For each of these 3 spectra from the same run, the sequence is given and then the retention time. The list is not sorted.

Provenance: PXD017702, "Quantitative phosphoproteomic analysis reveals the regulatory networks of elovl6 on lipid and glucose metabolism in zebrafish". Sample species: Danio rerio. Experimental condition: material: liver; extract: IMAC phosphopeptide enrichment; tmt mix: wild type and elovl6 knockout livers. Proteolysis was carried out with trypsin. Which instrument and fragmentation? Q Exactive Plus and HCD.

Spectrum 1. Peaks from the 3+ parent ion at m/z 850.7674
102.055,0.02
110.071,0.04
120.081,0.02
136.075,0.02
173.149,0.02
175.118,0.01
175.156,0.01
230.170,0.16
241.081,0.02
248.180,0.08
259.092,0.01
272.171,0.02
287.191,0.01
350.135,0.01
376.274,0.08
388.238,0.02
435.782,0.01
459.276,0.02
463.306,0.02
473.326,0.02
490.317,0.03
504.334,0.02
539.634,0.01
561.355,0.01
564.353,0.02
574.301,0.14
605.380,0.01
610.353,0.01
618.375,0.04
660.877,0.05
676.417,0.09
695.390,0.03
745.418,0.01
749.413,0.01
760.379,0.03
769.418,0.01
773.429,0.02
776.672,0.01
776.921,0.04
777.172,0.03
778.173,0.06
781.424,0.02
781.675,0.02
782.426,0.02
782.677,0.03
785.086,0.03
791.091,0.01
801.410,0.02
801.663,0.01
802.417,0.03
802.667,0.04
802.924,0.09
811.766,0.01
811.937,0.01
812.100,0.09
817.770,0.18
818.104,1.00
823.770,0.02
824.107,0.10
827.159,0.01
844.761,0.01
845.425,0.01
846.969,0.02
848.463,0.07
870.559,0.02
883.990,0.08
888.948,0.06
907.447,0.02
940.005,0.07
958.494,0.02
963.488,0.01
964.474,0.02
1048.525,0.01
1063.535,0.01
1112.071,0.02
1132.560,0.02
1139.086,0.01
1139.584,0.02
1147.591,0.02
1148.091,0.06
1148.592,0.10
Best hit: (+229.16)-GTADWFGVS(+79.97)K(+229.16)DGDATQK(+229.16) - very strong, 99%
Fragment annotation: 120.081 = immonium F, 230.170 = whole tag, 287.191 = b1, 376.274 = y1, 388.238 = b2, 459.276 = b3, 504.334 = y2, 574.301 = b4, 605.380 = y3, 660.877 = y8++, 676.417 = y4, 695.390 = y9-H3PO4++, 745.418 = b10-H3PO4++, 760.379 = b5, 773.429 = y5-H2O, 802.924 = b11-H3PO4++, 818.104 = precursor-H3PO4+++, 844.761 = precursor-H2O+++, 846.969 = y12-H3PO4++, 848.463 = y6, 888.948 = b13-H3PO4++, 907.447 = b6, 940.005 = y13-H3PO4++, 963.488 = y7, 964.474 = b7, 1063.535 = b8, 1132.560 = y16++
Elution time: 39.9 minutes

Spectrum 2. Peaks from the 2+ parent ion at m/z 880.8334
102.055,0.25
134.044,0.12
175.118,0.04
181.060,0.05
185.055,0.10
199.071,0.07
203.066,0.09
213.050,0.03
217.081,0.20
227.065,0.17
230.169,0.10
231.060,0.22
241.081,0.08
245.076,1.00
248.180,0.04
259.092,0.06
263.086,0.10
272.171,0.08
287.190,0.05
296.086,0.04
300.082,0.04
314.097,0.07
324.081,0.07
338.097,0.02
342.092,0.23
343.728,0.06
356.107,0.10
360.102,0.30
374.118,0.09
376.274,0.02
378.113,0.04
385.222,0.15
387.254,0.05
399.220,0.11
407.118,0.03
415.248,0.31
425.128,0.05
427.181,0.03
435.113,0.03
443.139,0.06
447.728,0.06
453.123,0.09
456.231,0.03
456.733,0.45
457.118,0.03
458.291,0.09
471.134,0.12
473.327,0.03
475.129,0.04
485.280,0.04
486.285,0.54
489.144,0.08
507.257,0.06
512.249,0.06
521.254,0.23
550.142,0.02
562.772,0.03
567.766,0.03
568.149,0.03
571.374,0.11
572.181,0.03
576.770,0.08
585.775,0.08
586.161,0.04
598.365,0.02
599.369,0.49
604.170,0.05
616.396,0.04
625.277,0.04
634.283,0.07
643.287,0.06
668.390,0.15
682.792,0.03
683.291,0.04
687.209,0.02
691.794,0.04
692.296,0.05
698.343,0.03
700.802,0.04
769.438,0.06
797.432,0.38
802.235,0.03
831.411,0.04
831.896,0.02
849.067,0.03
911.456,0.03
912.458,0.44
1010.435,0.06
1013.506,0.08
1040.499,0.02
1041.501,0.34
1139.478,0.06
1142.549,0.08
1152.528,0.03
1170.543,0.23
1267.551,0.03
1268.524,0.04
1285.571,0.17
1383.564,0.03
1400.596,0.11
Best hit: (+229.16)-GQAIS(+79.97)EDEEDDED - very strong, 99%
Fragment annotation: 102.055 = immonium E, 134.044 = y1, 203.066 = internal DD-CO, 230.169 = whole tag, 231.060 = internal DD, 241.081 = internal EE-H2O, 245.076 = y2-H2O, 259.092 = internal EE, 263.086 = y2, 287.190 = b1, 356.107 = internal EDE-H2O, 360.102 = y3-H2O, 374.118 = internal EDE, 378.113 = y3, 387.254 = a2, 415.248 = b2, 458.291 = a3, 475.129 = y4-H2O, 486.285 = b3, 489.144 = internal DEED, 571.374 = a4, 599.369 = b4, 604.170 = y5-H2O, 668.390 = b5-H3PO4, 797.432 = b6-H3PO4, 912.458 = b7-H3PO4, 1010.435 = b7, 1041.501 = b8-H3PO4, 1139.478 = b8, 1170.543 = b9-H3PO4, 1268.524 = b9, 1285.571 = b10-H3PO4, 1400.596 = b11-H3PO4
Elution time: 22.1 minutes

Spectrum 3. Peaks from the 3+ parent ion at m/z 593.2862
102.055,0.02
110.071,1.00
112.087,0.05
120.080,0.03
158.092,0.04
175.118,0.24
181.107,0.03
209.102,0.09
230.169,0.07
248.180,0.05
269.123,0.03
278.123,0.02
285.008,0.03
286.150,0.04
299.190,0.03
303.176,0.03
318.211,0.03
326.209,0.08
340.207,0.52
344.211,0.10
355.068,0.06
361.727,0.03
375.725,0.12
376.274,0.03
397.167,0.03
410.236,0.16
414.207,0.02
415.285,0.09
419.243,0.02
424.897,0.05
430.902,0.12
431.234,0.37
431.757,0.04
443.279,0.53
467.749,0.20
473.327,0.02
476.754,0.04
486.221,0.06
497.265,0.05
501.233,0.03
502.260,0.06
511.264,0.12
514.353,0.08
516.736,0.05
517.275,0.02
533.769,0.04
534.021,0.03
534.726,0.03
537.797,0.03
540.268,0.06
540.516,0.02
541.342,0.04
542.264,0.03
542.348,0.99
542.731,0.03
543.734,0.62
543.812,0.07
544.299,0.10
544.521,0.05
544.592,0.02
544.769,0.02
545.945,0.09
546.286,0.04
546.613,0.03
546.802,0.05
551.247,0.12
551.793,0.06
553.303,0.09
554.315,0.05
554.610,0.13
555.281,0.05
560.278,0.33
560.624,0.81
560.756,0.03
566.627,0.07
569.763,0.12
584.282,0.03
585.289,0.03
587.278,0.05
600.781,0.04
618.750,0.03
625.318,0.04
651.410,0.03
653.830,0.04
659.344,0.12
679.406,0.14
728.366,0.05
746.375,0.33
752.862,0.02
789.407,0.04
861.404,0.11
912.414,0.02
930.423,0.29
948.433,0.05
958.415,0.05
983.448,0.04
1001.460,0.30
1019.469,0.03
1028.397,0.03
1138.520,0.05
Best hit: (+229.16)-NVVHAS(+79.97)DSVEGAQR - very strong, 99%
Fragment annotation: 102.055 = immonium E, 110.071 = immonium H, 112.087 = immonium R-NH3, 158.092 = y1-NH3, 175.118 = y1, 181.107 = internal HA-CO, 209.102 = internal HA, 230.169 = whole tag, 286.150 = y2-NH3, 303.176 = y2, 340.207 = b4++, 344.211 = b1, 375.725 = b5++, 410.236 = b6-H3PO4++, 414.207 = y4-NH3, 415.285 = a2, 431.234 = y4, 443.279 = b2, 467.749 = b7-H3PO4++, 501.233 = y10-H3PO4++, 511.264 = b8-H3PO4++, 514.353 = a3, 516.736 = b7++, 542.264 = y5-H2O, 542.348 = b3, 551.247 = b8-H2O++, 560.278 = y5, 560.624 = precursor-H3PO4+++, 569.763 = y11-H3PO4++, 587.278 = precursor-H2O+++, 600.781 = b9-H2O++, 618.750 = y11++, 625.318 = b10-H3PO4++, 651.410 = a4, 653.830 = b11-H3PO4++, 659.344 = y6, 679.406 = b4, 728.366 = y7-H2O, 746.375 = y7, 861.404 = y8, 930.423 = y9-H3PO4, 1001.460 = y10-H3PO4, 1028.397 = y9, 1138.520 = y11-H3PO4
Elution time: 18.7 minutes